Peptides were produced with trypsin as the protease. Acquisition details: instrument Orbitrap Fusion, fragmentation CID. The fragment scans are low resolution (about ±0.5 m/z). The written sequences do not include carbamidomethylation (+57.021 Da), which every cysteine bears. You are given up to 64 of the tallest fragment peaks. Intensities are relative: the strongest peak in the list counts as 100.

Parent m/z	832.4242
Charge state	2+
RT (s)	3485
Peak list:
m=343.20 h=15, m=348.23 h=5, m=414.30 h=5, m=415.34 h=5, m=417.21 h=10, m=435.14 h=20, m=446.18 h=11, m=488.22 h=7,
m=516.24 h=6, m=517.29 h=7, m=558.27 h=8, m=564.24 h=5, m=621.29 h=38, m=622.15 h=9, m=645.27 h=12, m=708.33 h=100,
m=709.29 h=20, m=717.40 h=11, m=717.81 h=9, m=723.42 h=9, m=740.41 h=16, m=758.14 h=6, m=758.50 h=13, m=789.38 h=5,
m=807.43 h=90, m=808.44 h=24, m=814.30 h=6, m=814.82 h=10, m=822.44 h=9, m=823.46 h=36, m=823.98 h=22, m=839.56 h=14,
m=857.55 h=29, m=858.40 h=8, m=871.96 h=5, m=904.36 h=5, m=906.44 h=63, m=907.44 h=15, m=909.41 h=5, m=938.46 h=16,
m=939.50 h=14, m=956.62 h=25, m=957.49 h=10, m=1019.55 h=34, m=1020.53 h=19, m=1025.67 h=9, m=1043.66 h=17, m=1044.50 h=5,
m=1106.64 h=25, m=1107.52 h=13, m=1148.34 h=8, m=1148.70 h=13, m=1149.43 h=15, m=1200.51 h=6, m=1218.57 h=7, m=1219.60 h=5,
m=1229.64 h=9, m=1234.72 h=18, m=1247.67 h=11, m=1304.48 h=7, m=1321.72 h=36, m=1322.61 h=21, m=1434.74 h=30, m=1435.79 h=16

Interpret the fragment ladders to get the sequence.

The precursor at m/z 832.4242, charge 2+, has a neutral mass of 1662.834 Da.

y ions read from the C-terminal end; the starting point is water plus a proton (19.018):
y 348.23: +329.21 = residues not identified by this step
y 435.14: +86.91 = S
y 564.24: +129.10 = E
y 621.29: +57.05 = G
y 708.33: +87.04 = S
y 807.43: +99.10 = V
y 906.44: +99.01 = V
y 1019.55: +113.11 = L/I
y 1106.64: +87.09 = S
y 1234.72: +128.08 = K/Q
y 1321.72: +87.00 = S
y 1434.74: +113.02 = L/I
From the final y ion to the whole peptide (MH+): 229.10 = a gap (could be D + N, or K/Q + T, in either order)

b-ion series, N-terminus onward, starting at 1.007 (a proton):
b 343.20: +342.19 = a gap (could be R + W, in either order)
b 558.27: +215.07 = a gap (could be K/Q + S, or N + T, in either order)
b 645.27: +87.00 = S
b 758.50: +113.23 = L/I
b 857.55: +99.05 = V
b 956.62: +99.07 = V
b 1043.66: +87.04 = S
b 1229.64: +185.98 = a gap (could be W, or A + D, or E + G, or S + V, in either order)

So far the sequence reads <gap 229.10>LS(K/Q)SLVVSGES<gap 329.21>, with masses in place of the unread parts. L stands for leucine or isoleucine, which have the same mass.

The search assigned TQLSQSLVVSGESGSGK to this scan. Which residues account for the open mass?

The gap of 229.10 is TQ, calculated 229.106.
The gap of 329.21 is GSGK, calculated 329.170.
Total: 1662.842 Da calculated, 1662.834 Da from the precursor.

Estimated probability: 99%
Assigned peaks:
m/z 708.33: y8
m/z 807.43: y9
m/z 906.44: y10
m/z 621.29: y7
m/z 823.46: p-H2O(2+)
m/z 1321.72: y14
m/z 1019.55: y11
m/z 1434.74: y15
m/z 857.55: b8
m/z 1106.64: y12
m/z 956.62: b9
m/z 808.44: y9 M+1
m/z 1322.61: y14 M+1
m/z 709.29: y8 M+1
m/z 435.14: y5
m/z 1020.53: y11 M+1
m/z 1234.72: y13
m/z 1043.66: b10
m/z 740.41: b7-H2O
m/z 1435.79: y15 M+1
m/z 343.20: b3
m/z 907.44: y10 M+1
m/z 839.56: b8-H2O
m/z 758.50: b7
m/z 1107.52: y12 M+1
m/z 645.27: b6
m/z 417.21: y5-H2O
m/z 957.49: b9 M+1
m/z 717.81: y15(2+)
m/z 1025.67: b10-H2O
m/z 622.15: y7 M+1
m/z 1229.64: b12
m/z 558.27: b5
m/z 858.40: b8 M+1
m/z 348.23: y4
m/z 789.38: y9-H2O
m/z 564.24: y6
m/z 1044.50: b10 M+1